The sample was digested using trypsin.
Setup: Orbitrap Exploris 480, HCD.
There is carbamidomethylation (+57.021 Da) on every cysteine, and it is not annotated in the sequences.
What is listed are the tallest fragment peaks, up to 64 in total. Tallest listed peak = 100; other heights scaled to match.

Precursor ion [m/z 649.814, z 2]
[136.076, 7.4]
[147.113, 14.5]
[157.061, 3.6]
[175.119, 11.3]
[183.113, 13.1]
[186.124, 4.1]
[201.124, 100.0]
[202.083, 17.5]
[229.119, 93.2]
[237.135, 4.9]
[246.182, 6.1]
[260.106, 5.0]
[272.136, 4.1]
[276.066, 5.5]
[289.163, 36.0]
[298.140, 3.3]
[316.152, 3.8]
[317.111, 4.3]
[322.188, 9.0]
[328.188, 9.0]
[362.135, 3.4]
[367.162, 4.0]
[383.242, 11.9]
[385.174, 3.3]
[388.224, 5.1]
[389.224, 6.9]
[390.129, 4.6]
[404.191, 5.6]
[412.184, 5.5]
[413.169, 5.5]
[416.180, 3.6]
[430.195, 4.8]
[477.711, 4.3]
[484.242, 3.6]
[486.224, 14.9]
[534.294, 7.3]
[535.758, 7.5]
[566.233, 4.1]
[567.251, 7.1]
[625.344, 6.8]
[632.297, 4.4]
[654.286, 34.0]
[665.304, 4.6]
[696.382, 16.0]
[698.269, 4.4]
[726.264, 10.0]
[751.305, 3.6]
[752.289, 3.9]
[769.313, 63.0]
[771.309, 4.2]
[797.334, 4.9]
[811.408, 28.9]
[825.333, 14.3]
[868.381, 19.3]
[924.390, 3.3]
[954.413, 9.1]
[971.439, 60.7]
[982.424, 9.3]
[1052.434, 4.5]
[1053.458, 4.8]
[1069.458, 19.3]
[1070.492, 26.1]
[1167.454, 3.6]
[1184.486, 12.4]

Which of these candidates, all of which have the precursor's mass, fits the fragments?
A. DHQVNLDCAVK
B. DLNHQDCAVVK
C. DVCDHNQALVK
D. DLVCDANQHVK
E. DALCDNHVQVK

The peptide is DLVCDANQHVK (D). Number of matched b and y ions: 4 for A, 6 for B, 3 for C, 11 for D and 3 for E.

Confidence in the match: very strong, 99%
Ion assignments:
147.113: y1
201.124: a2
229.119: b2
237.135: int. HV
246.182: y2
260.106: int. VC
276.066: int. CD
328.188: b3
383.242: y3
477.711: y8-NH3(2+)
486.224: y8(2+)
535.758: y9(2+)
625.344: y5
696.382: y6
811.408: y7
954.413: y8-NH3
971.439: y8